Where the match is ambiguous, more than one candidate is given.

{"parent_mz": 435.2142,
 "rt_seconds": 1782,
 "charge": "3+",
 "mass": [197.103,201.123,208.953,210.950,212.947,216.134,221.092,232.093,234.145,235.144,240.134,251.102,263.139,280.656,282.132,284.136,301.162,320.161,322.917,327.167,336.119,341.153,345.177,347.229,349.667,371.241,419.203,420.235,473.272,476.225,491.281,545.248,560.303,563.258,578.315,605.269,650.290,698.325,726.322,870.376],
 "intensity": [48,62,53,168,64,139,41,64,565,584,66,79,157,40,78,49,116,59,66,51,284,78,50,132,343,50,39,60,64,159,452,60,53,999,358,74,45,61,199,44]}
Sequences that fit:
- SGRFDYSGSISK (prob. 99%)
PTMs: none; Molecular formula: C56H86N16O20; Monoisotopic mass: 1302.6204 Da; Cleavages seen: 7 of 11; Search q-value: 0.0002; Observed mass: 1302.621 Da
Assignments:
int. SI	201.12
y2-H2O	216.13
int. SGS	232.09
y2	234.15
int. YS	251.10
y6-H2O 2+	280.66
b5 2+	282.13
b3-NH3	284.14
b3	301.16
int. SGSI	345.18
y3	347.23
int. RFD	419.20
y5-H2O	473.27
int. GRFD	476.23
y5	491.28
b5-H2O	545.25
y6-H2O	560.30
b5	563.26
y6	578.32
a6	698.33
b6	726.32
b8	870.38

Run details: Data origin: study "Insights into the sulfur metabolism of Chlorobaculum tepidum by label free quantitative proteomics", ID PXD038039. Taxon: Chlorobaculum tepidum TLS. Recorded for this sample: material: extracellular sulfur globules; time: 40 hours post incubation. For digestion, trypsin was used. Note that fragmentation was by HCD.